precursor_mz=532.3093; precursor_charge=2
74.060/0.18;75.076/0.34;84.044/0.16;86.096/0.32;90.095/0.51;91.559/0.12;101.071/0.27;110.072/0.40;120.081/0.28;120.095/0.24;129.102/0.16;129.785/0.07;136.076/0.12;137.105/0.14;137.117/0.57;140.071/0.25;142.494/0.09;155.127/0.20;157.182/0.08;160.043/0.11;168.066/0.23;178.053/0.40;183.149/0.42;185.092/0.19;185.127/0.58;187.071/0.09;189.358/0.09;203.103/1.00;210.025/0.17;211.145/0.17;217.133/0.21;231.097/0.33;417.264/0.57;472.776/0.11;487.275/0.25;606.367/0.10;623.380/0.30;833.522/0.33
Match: TEPIK[Label:13C(6)15N(2)]GFQK[Label:13C(6)15N(2)], 99%
Matched intensity: 48%; Protein: Lipoamide acyltransferase component of branched-chain alpha-keto acid dehydrogenase complex, mitochondrial (DBT, P11182); Protein positions: 253-261; Precursor neutral mass: 1062.604 Da; Order taken from the database: T1-E2, P3-I4, G6-Q8
Ion assignments: a1 (74.060), immonium E-H2O (84.044), immonium L/I (86.096), immonium Q (101.071), immonium F (120.081), y1-H2O (137.117), y1 (155.127), a2 (203.103), b2 (231.097), y7++ (417.264), y8-H2O++ (472.776), y4 (487.275), y5 (623.380), y7 (833.522)

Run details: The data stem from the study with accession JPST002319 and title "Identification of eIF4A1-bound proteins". The sample was sourced from Homo sapiens. Conditions of this sample: strain: HEK293; material: cells; extract: streptavidin pulldown; silac mix: light naive cells vs heavy SBP-tagged eIF4A1-expressing cells. The peptides come from proteins digested with trypsin. The experiment used Q Exactive as its mass spectrometer.